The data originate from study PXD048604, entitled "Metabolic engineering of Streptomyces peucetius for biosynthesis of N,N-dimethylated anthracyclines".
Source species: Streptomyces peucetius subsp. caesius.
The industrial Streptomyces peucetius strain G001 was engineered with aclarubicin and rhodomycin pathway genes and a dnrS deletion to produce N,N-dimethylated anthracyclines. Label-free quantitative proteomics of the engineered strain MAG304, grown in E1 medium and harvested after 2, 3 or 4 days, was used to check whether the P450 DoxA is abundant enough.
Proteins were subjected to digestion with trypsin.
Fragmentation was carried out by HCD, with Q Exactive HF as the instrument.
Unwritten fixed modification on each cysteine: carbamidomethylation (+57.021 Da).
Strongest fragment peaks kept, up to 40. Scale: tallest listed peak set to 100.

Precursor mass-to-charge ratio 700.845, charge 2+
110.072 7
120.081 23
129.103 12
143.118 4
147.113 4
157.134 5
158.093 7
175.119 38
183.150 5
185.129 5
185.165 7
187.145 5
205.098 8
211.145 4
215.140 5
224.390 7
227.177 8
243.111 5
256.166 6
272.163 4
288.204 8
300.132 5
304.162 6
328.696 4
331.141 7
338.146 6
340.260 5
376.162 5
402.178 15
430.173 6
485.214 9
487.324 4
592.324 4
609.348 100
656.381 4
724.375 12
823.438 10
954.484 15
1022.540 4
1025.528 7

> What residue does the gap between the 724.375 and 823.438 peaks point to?
For a gap of 99.063, the match is valine (V), with residue mass 99.068.

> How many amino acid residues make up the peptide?
Length: 13 residues.

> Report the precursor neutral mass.
1399.675 Da, found by subtracting 1.00728 from the m/z and multiplying the difference by 2.

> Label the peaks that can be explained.
- 175.119: y1
- 609.348: y5
- 724.375: y6
- 823.438: y7
- 954.484: y8
- 1025.528: y9
- 205.098: b2
- 376.162: b4
- 158.093: y1-NH3
- 592.324: y5-NH3
- 430.173: b5-NH3
- 243.111: internal-GNA
- 300.132: internal-GGNA
- 110.072: imm. H
- 120.081: imm. F

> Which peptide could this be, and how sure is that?
FGGNAMVDPSLHR 99%

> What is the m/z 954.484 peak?
The ion at m/z 954.484 is y8, corresponding to the last 8 residues (MVDPSLHR), charge 1+.